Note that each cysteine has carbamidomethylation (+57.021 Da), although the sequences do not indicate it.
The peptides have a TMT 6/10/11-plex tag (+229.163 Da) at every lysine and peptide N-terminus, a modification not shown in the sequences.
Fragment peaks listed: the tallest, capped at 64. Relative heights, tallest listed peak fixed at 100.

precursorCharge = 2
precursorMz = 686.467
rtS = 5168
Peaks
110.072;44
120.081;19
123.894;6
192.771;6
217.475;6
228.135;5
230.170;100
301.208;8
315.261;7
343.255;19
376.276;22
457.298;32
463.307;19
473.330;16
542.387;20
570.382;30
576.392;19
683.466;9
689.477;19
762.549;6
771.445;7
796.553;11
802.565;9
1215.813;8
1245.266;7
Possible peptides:
* LNIILISK: 99%
Modifications: only the fixed ones; Elemental formula: C59[13C]8H120N12[15N]2O15; Calculated monoisotopic mass: 1370.9267 Da; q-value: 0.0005
Ions assigned: 228.135 = internal NI | 230.170 = intact tag | 315.261 = a1 | 343.255 = b1 | 376.276 = y1 | 457.298 = b2 | 463.307 = y2 | 542.387 = a3 | 570.382 = b3 | 576.392 = y3 | 683.466 = b4 | 689.477 = y4 | 796.553 = b5 | 802.565 = y5

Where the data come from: Biological source: Danio rerio. Recorded for this sample: material: liver; time: 21 days exposure. Proteins were proteolysed with trypsin. Instrument: Q Exactive.